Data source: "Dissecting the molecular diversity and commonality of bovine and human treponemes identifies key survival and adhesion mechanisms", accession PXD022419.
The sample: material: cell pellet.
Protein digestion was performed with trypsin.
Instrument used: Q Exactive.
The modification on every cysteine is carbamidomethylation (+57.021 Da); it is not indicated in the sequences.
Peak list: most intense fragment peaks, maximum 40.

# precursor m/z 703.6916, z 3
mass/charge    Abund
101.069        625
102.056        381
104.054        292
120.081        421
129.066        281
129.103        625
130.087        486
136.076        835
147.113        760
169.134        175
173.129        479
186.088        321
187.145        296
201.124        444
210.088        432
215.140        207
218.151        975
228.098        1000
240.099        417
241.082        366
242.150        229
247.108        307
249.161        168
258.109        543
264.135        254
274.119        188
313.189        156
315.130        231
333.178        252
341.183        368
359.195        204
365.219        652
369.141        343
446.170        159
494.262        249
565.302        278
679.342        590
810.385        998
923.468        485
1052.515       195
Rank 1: GSTILSLQEQEIMNAEFAK (prob. 0.99)
Chemical formula: C91H149N23O32S | Theoretical neutral mass: 2108.0460 Da | Bond coverage: 10 of 18 | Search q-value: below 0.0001 | Stretches of unproven order: G1-I4, L5-Q10
What each peak is: 102.056: imm E, 104.054: imm M, 120.081: imm F, 129.103: y1-H2O+, 130.087: y1-NH3+, 147.113: y1+, 186.088: int(NA), 187.145: int(TI-CO), 201.124: y2-NH3+, 215.140: int(TI), 218.151: y2+, 228.098: b3-H2O+, 240.099: int(QE-H2O), 242.150: int(LQ), 258.109: int(QE), 315.130: int(NAE), 341.183: b4-H2O+, 359.195: b4+, 365.219: y3+, 446.170: int(MNAE), 494.262: y4+, 565.302: y5+, 679.342: y6+, 810.385: y7+, 923.468: y8+, 1052.515: y9+